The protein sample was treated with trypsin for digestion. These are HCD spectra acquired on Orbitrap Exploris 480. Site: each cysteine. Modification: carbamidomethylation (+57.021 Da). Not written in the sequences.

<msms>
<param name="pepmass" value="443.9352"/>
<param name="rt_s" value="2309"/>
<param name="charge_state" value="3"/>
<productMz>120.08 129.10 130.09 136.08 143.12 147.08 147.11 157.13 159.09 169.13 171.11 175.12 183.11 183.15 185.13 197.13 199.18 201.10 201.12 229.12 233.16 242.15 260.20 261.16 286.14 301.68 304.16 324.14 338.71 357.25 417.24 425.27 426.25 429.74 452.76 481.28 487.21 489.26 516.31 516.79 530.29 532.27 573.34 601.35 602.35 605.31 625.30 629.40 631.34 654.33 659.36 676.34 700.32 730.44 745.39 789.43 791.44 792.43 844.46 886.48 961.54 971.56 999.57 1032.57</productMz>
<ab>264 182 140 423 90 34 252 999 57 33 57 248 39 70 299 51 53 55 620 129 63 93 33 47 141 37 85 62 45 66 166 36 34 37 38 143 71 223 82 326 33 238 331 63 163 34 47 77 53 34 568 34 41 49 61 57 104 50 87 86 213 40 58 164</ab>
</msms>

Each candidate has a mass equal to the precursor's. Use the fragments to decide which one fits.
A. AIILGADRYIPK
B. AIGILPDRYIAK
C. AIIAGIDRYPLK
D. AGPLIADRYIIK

Answer: C

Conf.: 99%
Labelled peaks: y1-18 at 129.10, y1-17 at 130.09, Y immonium at 136.08, int GI-28 at 143.12, y1 at 147.11, a2 at 157.13, int GI at 171.11, b2 at 185.13, int ID-28 at 201.12, int ID at 229.12, int IAG at 242.15, y2 at 260.20, int GID at 286.14, y5^2 at 338.71, y3 at 357.25, y7^2 at 452.76, y8^2 at 481.28, y9^2 at 516.79, y10^2 at 573.34, y6 at 791.44, y8 at 961.54, y9 at 1032.57